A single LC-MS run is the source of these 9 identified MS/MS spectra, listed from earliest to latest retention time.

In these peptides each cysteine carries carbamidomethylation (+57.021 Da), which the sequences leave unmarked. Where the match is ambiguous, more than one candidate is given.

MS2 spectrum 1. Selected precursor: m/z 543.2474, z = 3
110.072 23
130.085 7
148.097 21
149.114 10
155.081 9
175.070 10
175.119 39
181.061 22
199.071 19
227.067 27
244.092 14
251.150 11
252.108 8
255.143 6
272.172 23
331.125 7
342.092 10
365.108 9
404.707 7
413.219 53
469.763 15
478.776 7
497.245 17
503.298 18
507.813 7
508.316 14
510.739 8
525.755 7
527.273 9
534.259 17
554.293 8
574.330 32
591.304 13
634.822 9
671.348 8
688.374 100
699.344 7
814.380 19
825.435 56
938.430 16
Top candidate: EDDSGADLHNATNLR
Estimated probability: 99%
Other contenders: none
Share of listed intensity explained: 64% | Bonds covered: 9 of 14 | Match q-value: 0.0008 | Neutral mass: 1626.720 Da
Annotated peaks: 110.072 is immonium H | 175.119 is y1 | 227.067 is b2-H2O | 244.092 is internal-GAD | 251.150 is internal-LH | 252.108 is internal-HN | 331.125 is internal-DSGA | 342.092 is b3-H2O | 404.707 is y7-NH3(2+) | 413.219 is y7(2+) | 469.763 is y8(2+) | 503.298 is y4 | 527.273 is y9(2+) | 574.330 is y5 | 591.304 is y11(2+) | 634.822 is y12(2+) | 671.348 is y6-NH3 | 688.374 is y6 | 825.435 is y7

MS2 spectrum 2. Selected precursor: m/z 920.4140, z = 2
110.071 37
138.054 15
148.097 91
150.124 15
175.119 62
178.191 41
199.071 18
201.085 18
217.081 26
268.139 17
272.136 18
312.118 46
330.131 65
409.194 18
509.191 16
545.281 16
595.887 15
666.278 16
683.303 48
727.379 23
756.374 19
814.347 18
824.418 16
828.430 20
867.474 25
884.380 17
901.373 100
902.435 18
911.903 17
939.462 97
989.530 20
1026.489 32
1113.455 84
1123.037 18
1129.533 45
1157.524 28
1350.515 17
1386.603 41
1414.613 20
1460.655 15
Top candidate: [Acetyl]-ASELQRPDSMPCHNR
Estimated probability: 99%
Other contenders: none
Share of listed intensity explained: 67% | Bonds covered: 9 of 14 | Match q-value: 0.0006 | Organism: Mus musculus | Neutral mass: 1838.813 Da
Annotated peaks: 110.071 is immonium H | 175.119 is y1 | 199.071 is internal-SE-H2O | 201.085 is b2 | 217.081 is internal-SE | 272.136 is y2-NH3 | 312.118 is b3-H2O | 330.131 is b3 | 409.194 is y3-NH3 | 509.191 is internal-PCHN | 666.278 is y5-NH3 | 683.303 is y5 | 727.379 is b6 | 814.347 is y6 | 824.418 is b7 | 901.373 is y7 | 911.903 is p-NH3(2+) | 939.462 is b8 | 1026.489 is b9 | 1113.455 is y9 | 1129.533 is a10 | 1157.524 is b10 | 1414.613 is b12

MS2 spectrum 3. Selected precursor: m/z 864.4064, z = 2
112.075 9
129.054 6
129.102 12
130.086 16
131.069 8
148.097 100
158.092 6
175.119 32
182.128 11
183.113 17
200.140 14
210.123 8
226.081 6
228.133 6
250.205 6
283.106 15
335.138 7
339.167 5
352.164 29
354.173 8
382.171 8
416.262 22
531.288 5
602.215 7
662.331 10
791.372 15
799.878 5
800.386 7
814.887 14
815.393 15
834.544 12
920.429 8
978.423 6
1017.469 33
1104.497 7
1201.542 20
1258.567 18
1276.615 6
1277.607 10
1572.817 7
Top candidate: QVQNGPSPEEMDIQR
Estimated probability: 99%
Other contenders: none
Share of listed intensity explained: 40% | Bonds covered: 12 of 14 | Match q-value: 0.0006 | Organism: Mus musculus | Neutral mass: 1726.798 Da
Annotated peaks: 158.092 is y1-NH3 | 175.119 is y1 | 200.140 is a2 | 210.123 is b2-H2O | 228.133 is b2 | 339.167 is b3-NH3 | 416.262 is y3 | 531.288 is y4 | 602.215 is internal-PEEMD | 662.331 is y5 | 791.372 is y6 | 800.386 is y14(2+) | 920.429 is y7 | 1017.469 is y8 | 1104.497 is y9 | 1201.542 is y10 | 1258.567 is y11

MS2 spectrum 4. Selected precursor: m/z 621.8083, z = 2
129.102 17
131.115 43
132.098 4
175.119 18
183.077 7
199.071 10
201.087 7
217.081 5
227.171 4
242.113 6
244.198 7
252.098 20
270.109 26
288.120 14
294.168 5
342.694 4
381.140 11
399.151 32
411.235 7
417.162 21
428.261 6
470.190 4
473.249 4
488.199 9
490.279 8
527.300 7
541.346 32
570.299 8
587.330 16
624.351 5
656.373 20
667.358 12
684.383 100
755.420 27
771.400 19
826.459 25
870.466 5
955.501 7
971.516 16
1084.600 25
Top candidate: [Acetyl]-GTSEAAPPPFAR
Estimated probability: 99%
Other contenders: none
Share of listed intensity explained: 58% | Bonds covered: 8 of 11 | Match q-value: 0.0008 | Organism: Mus musculus | Neutral mass: 1241.602 Da
Annotated peaks: 175.119 is y1 | 183.077 is b2-H2O | 199.071 is internal-SE-H2O | 201.087 is b2 | 217.081 is internal-SE | 270.109 is b3-H2O | 288.120 is b3 | 342.694 is y6(2+) | 399.151 is b4-H2O | 417.162 is b4 | 470.190 is b5-H2O | 473.249 is y4-NH3 | 488.199 is b5 | 490.279 is y4 | 570.299 is y5-NH3 | 587.330 is y5 | 667.358 is y6-NH3 | 684.383 is y6 | 755.420 is y7 | 826.459 is y8 | 955.501 is y9

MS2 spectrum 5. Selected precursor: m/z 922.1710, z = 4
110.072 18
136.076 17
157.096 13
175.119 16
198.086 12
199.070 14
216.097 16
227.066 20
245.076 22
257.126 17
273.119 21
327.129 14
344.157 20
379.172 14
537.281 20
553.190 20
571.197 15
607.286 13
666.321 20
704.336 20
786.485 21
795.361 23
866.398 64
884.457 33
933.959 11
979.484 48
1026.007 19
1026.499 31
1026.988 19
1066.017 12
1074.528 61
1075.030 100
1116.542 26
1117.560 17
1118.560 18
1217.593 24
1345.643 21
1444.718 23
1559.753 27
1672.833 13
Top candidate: EDENTEYSGQAVQSPPSGHIDVQTHLAEEFNTR
Estimated probability: 99%
Other contenders: none
Share of listed intensity explained: 77% | Bonds covered: 16 of 32 | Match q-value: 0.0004 | Organism: Mus musculus | Neutral mass: 3684.655 Da
Annotated peaks: 110.072 is immonium H | 136.076 is immonium Y | 175.119 is y1 | 198.086 is internal-NT-H2O | 216.097 is internal-NT | 227.066 is b2-H2O | 245.076 is b2 | 257.126 is internal-GQA | 273.119 is internal-SGQ | 344.157 is internal-SGQA | 379.172 is internal-PSGH | 537.281 is y4 | 571.197 is b5-H2O | 607.286 is internal-PSGHID | 666.321 is y5 | 795.361 is y6 | 866.398 is y7 | 933.959 is y16(2+) | 979.484 is y8 | 1026.007 is y18(2+) | 1066.017 is y19-NH3(2+) | 1074.528 is y19(2+) | 1075.030 is y19(2+) 13C | 1116.542 is y9 | 1217.593 is y10 | 1345.643 is y11 | 1444.718 is y12 | 1559.753 is y13 | 1672.833 is y14

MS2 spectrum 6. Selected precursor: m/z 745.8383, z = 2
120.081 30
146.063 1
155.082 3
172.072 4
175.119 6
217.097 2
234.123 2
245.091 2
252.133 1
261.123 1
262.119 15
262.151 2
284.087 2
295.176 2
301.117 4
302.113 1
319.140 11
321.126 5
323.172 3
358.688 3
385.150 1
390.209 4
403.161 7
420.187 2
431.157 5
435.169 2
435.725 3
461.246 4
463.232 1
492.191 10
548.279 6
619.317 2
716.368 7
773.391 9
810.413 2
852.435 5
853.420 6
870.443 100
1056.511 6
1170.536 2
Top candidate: [Acetyl]-MFNGEPGPASAGASR
Estimated probability: 99%
Other contenders: none
Share of listed intensity explained: 89% | Bonds covered: 12 of 14 | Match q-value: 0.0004 | Organism: Mus musculus | Neutral mass: 1489.662 Da
Annotated peaks: 120.081 is immonium F | 146.063 is a1 | 155.082 is internal-PG | 172.072 is internal-NG | 175.119 is y1 | 234.123 is internal-FN-CO | 252.133 is internal-PGP | 262.119 is internal-FN | 262.151 is y2 | 301.117 is internal-NGE | 319.140 is internal-FNG | 321.126 is b2 | 323.172 is internal-PGPA | 358.688 is y8(2+) | 390.209 is y4 | 435.169 is b3 | 435.725 is y10(2+) | 461.246 is y5 | 492.191 is b4 | 548.279 is y6 | 619.317 is y7 | 716.368 is y8 | 773.391 is y9 | 852.435 is y10-H2O | 853.420 is y10-NH3 | 870.443 is y10 | 1056.511 is y12

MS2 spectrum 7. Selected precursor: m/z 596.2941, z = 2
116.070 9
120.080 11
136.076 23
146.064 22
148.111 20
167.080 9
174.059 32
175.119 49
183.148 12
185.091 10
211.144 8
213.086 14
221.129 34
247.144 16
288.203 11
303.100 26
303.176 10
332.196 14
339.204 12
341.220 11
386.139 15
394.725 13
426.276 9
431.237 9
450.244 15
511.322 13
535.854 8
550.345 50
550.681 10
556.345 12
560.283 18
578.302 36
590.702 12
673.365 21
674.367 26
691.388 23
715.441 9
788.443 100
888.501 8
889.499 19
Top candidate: [Acetyl]-METPLQFQR
Estimated probability: 99%
Other contenders: none
Share of listed intensity explained: 55% | Bonds covered: 8 of 8 | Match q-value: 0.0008 | Neutral mass: 1190.574 Da
Annotated peaks: 120.080 is immonium F | 146.064 is a1 | 174.059 is b1 | 175.119 is y1 | 183.148 is internal-PL-CO | 211.144 is internal-PL | 303.100 is b2 | 303.176 is y2 | 339.204 is internal-PLQ | 386.139 is b3-H2O | 394.725 is y6(2+) | 450.244 is y3 | 578.302 is y4 | 674.367 is y5-NH3 | 691.388 is y5 | 788.443 is y6 | 889.499 is y7

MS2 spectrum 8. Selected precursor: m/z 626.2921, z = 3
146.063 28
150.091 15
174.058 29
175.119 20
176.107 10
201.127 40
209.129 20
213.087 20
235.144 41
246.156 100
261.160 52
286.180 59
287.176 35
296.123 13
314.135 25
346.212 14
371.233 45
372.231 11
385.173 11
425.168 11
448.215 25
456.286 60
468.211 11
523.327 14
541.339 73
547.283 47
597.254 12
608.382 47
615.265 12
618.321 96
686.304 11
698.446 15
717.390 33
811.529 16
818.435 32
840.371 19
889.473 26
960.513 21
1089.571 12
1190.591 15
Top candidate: [Acetyl]-MEPDTATEAATVAVSDAR
Estimated probability: 99%
Other contenders: none
Share of listed intensity explained: 46% | Bonds covered: 11 of 17 | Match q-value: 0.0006 | Organism: Mus musculus | Neutral mass: 1875.854 Da
Annotated peaks: 146.063 is a1 | 174.058 is b1 | 175.119 is y1 | 213.087 is internal-PD | 246.156 is y2 | 296.123 is internal-PDT-H2O | 314.135 is internal-PDT | 385.173 is internal-PDTA | 448.215 is y4 | 547.283 is y5 | 615.265 is internal-PDTATE | 618.321 is y6 | 717.390 is y7 | 818.435 is y8 | 889.473 is y9 | 960.513 is y10 | 1190.591 is y12

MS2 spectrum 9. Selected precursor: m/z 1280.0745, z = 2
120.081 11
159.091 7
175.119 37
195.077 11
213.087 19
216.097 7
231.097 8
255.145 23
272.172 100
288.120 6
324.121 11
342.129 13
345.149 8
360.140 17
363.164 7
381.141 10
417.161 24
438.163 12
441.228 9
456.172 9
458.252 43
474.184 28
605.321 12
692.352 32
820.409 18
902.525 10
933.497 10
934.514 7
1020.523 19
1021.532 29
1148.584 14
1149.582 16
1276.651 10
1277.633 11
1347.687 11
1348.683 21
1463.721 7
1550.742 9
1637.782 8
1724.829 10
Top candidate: [Acetyl]-STEGGFGGTSSSDAQQSLQSFWPR
Estimated probability: 99%
Other contenders: none
Share of listed intensity explained: 75% | Bonds covered: 15 of 23 | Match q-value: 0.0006 | Organism: Mus musculus | Neutral mass: 2558.134 Da
Annotated peaks: 120.081 is immonium F | 159.091 is immonium W | 175.119 is y1 | 213.087 is b2-H2O | 216.097 is internal-QS | 231.097 is b2 | 255.145 is y2-NH3 | 272.172 is y2 | 288.120 is internal-TEG | 342.129 is b3-H2O | 360.140 is b3 | 363.164 is internal-QSF | 417.161 is b4 | 441.228 is y3-NH3 | 456.172 is b5-H2O | 458.252 is y3 | 474.184 is b5 | 605.321 is y4 | 692.352 is y5 | 820.409 is y6 | 933.497 is y7 | 1020.523 is y8 | 1148.584 is y9 | 1149.582 is y9 13C | 1276.651 is y10 | 1347.687 is y11

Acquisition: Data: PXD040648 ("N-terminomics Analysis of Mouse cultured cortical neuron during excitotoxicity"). This sample is of Mus musculus origin. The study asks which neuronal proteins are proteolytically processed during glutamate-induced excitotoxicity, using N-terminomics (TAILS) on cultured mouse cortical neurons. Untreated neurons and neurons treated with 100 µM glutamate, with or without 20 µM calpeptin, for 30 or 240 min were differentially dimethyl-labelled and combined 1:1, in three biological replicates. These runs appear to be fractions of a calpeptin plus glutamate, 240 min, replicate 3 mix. RIPA lysates, acetone precipitation, reduction/alkylation, light/heavy formaldehyde dimethylation, 1:1 mixing, trypsin digestion, polyglycerol-aldehyde negative selection of N-terminal peptides (TAILS), SDB-RPS desalting, fractionation, LC-MS/MS on LTQ-Orbitrap. Conditions of this sample: strain: C57BL/6; material: primary cortical neurons (embryonic, 7 days in vitro); medium: neurobasal medium with B27; extract: N-terminal peptide enrichment (TAILS); fraction: fraction 1. For digestion, trypsin was used. Setup: LTQ Orbitrap, HCD.